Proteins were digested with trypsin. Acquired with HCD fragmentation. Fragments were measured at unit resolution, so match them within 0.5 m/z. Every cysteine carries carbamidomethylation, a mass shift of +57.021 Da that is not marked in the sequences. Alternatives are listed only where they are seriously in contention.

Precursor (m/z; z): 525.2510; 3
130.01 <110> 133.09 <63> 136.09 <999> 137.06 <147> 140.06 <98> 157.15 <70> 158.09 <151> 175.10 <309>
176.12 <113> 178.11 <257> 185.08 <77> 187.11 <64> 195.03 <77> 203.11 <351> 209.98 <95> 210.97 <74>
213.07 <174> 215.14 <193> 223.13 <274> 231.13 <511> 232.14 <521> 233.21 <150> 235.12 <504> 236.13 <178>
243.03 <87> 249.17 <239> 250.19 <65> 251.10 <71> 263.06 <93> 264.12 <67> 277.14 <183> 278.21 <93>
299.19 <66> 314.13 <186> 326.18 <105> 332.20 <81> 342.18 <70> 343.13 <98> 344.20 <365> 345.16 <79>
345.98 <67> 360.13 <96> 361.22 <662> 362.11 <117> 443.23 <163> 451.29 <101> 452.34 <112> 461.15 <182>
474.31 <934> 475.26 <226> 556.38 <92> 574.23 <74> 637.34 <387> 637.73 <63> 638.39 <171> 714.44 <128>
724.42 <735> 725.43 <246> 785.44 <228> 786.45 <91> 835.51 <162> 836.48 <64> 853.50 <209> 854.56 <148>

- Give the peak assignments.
  136.09 immonium Y, 474.31 y4, 724.42 y6, 361.22 y3, 232.14 y2, 231.13 b2, 637.34 y5, 344.20 y3-NH3, 203.11 a2, 175.10 y1, 725.43 y6 isotope, 475.26 y4 isotope, 853.50 y7, 215.14 y2-NH3, 314.13 b3-H2O, 461.15 b4, 443.23 b4-H2O, 158.09 y1-NH3, 854.56 y7 isotope, 362.11 y3 isotope, 556.38 b5-H2O, 332.20 b3, 574.23 b5, 157.15 y1-H2O

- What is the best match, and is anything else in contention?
  1. TETELFESYIEGR [firm]

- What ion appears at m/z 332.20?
  m/z 332.20 corresponds to b3, i.e. the first 3 residues (TET), charge 1+.

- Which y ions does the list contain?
  y1, y2, y3, y4, y5, y6 and y7.

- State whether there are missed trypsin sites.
  No missed sites.